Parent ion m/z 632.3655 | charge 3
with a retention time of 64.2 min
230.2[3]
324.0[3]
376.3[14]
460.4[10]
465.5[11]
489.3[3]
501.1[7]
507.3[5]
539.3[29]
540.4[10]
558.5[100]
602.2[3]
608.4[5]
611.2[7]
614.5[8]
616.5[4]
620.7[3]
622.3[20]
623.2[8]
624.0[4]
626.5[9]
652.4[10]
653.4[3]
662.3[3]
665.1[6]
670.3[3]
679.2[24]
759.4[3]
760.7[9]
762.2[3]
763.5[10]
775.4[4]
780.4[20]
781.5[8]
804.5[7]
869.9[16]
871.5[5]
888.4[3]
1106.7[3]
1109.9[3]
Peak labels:
y1 +K[TMT6plex]	376.3
y2 +Y	539.3
y3 +L	652.4
y4 +Q	780.4
y9 3+	460.4
b4	759.4
b5 2+ +K[Acetyl]	465.5
b6 2+ +A	501.1
b7 2+ +D	558.5
b8 2+ +Q	622.3
b9 2+ +L	679.2
b10 2+ +Y	760.7
y4-NH3	763.5
y8-H2O 2+	616.5
a2	489.3
precursor-H2O 3+	626.5
y2 isotope	540.4
y3 isotope	653.4
y4 isotope	781.5
What it could be:
1. [TMT6plex]-RMELK[Acetyl]ADQLYK[TMT6plex] | 99%
Mods: a TMT 6/10/11-plex tag on the N-terminus, acetylation on K5 and a TMT 6/10/11-plex tag on K11
Formula: C79[13C]8H145N19[15N]2O23S
Precursor mass error: -0.3 ppm
Intensity explained: 74%
Backbone bonds with an ion: 8 of 10
Order not shown by the fragments: R1-M2, E3-L4

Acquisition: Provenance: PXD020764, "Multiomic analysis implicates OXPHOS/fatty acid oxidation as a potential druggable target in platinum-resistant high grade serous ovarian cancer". The sample originates from Homo sapiens. The sample: material: cells; health: high grade serous ovarian cancer; extract: acetyl-lysine peptide enrichment (acetylome); multiplexed conditions: cell line pairs (platinum-sensitive and resistant), carboplatin 8 h, 24 h or vehicle, plus bridge channel. Digestion enzyme: trypsin. Run on Orbitrap Fusion, fragmented with CID. MS2 resolution: low (0.5 m/z tolerance).